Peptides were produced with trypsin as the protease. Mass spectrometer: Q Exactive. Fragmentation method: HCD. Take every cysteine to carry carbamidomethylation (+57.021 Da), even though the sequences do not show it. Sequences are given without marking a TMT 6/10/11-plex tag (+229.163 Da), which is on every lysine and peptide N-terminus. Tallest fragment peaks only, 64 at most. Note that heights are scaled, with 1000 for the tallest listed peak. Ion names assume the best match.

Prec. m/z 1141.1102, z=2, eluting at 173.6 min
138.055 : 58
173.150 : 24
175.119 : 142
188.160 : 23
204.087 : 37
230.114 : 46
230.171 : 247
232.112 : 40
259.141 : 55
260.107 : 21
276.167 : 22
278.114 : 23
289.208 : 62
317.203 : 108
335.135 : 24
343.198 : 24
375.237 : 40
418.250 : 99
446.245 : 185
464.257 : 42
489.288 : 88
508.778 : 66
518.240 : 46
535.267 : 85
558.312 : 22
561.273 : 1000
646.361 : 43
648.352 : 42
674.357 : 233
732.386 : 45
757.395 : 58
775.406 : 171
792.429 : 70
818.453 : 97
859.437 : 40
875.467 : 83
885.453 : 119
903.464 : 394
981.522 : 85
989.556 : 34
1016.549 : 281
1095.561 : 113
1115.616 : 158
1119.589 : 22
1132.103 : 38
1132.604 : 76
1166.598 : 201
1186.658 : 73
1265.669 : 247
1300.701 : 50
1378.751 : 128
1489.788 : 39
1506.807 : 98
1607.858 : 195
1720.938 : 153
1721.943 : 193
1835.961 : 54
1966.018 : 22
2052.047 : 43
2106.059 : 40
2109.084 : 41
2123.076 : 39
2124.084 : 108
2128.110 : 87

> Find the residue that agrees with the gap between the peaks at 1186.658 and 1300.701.
The spacing of 114.043 matches asparagine (N), whose residue mass is 114.043.

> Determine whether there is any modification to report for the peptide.
No modifications to list.

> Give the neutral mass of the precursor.
2280.206 Da, from (m/z − 1.00728) × 2.

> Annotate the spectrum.
| m/z | ion |
|---|---|
| 175.119 | y1 +R |
| 276.167 | y2 +T |
| 375.237 | y3 +V |
| 535.267 | y4 +C |
| 648.352 | y5 +I |
| 818.453 | y7 +GL |
| 981.522 | y8 +Y |
| 1095.561 | y9 +N |
| 1166.598 | y10 +A |
| 1265.669 | y11 +V |
| 1378.751 | y12 +I |
| 1506.807 | y13 +Q |
| 1607.858 | y14 +T |
| 1720.938 | y15 +I |
| 1835.961 | y16 +D |
| 317.203 | b1 +S |
| 446.245 | b2 +E |
| 561.273 | b3 +D |
| 674.357 | b4 +I |
| 775.406 | b5 +T |
| 903.464 | b6 +Q |
| 1016.549 | b7 +I |
| 1115.616 | b8 +V |
| 1186.658 | b9 +A |
| 1300.701 | b10 +N |
| 259.141 | y2-NH3 |
| 518.240 | y4-NH3 |
| 1489.788 | y13-NH3 |
| 757.395 | b5-H2O |
| 885.453 | b6-H2O |
| 289.208 | a1 |
| 418.250 | a2 |
| 646.361 | a4 |
| 875.467 | a6 |
| 1132.103 | p-H2O++ |
| 1132.604 | p-NH3++ |
| 230.114 | int. TQ |
| 232.112 | int. CV-CO |
| 260.107 | int. CV |
| 278.114 | int. NY |
| 335.135 | int. NYG |
| 343.198 | int. ITQ |
| 230.171 | cleaved tag |
| 1721.943 | y15 M+1 |

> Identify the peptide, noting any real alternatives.
SEDITQIVANYGLICVTR (99%)

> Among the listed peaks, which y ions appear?
y1, y2, y3, y4, y5, y7, y8, y9, y10, y11, y12, y13, y14, y15 and y16.